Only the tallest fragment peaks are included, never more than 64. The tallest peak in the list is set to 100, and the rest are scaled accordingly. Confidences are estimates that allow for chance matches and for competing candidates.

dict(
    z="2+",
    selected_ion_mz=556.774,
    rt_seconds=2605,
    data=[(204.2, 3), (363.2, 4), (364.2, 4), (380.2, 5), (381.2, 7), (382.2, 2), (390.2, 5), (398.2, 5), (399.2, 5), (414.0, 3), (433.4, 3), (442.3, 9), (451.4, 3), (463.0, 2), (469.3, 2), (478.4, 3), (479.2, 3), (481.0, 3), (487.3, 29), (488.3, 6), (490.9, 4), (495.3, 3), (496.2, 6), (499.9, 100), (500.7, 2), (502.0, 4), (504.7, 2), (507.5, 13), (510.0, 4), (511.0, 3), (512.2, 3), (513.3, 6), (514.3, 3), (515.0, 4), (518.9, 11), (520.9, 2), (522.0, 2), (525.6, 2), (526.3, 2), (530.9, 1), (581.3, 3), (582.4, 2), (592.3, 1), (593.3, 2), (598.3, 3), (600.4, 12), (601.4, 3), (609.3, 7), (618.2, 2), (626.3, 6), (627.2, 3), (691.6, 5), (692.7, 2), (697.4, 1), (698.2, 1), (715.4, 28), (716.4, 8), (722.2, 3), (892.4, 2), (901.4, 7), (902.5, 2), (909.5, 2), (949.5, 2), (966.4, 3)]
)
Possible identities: {"NPE(+57.02)DLPWGK": 0.90}
Mods: carbamidomethylation on E3
Formula: C50H73N13O16
Calculated monoisotopic mass: 1111.5298 Da
Explained intensity: 69%
Bond coverage: 8 of 8
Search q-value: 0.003
Source protein: Glyceraldehyde-3-phosphate dehydrogenase (gapC, Q43311)
Precursor neutral mass: 1111.533 Da
Identified fragments:
499.9  y8^2
487.3  y4
715.4  y6
600.4  y5
442.3  y7-H2O^2
716.4  y6 iso1
901.4  y7
381.2  b3-NH3
609.3  b5-NH3
626.3  b5
488.3  y4 iso1
496.2  b4-NH3
513.3  b4
380.2  b3-H2O
390.2  y3
398.2  b3
601.4  y5 iso1
627.2  b5 iso1
204.2  y2
598.3  a5
966.4  b8
514.3  b4 iso1
469.3  y4-H2O
902.5  y7 iso1
382.2  b3-NH3 iso1
697.4  y6-H2O

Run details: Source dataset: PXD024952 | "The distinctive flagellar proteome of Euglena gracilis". In terms of species, the sample is from Euglena gracilis. The sample: strain: Z1; medium: Hutner's medium; material: flagellar fraction. Digestion enzyme: trypsin. Instrument used: LTQ Orbitrap Velos. Fragmentation used: CID. MS2 resolution: low (0.5 m/z tolerance).